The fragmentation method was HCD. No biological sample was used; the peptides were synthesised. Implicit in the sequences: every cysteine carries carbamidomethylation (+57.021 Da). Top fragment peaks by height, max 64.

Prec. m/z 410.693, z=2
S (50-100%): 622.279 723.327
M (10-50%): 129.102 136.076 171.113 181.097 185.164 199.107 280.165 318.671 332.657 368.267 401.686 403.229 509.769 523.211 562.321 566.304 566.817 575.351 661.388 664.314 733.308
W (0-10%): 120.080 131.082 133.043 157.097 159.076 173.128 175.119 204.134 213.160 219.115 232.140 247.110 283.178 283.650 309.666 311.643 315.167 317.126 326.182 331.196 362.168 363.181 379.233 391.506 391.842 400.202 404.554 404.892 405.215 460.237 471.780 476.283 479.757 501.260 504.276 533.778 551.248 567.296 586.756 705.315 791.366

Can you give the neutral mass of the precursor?
Taking the proton mass 1.00728 off the m/z and then multiplying by 2 gives 819.371 Da.

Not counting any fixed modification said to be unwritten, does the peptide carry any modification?
None.

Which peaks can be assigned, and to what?
175.119 → y1+
232.140 → y2+
363.181 → y3+
523.211 → y4+
622.279 → y5+
311.643 → y5++
723.327 → y6+
362.168 → y6++
199.107 → b2+
705.315 → y6-H2O+
181.097 → b2-H2O+
280.165 → b3-H2O+
171.113 → a2+
401.686 → precursor-H2O++
133.043 → imm C(cam)

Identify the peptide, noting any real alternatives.
* PTVCMGR	99%

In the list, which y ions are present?
y1, y2, y3, y4, y5 and y6.

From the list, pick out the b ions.
b2.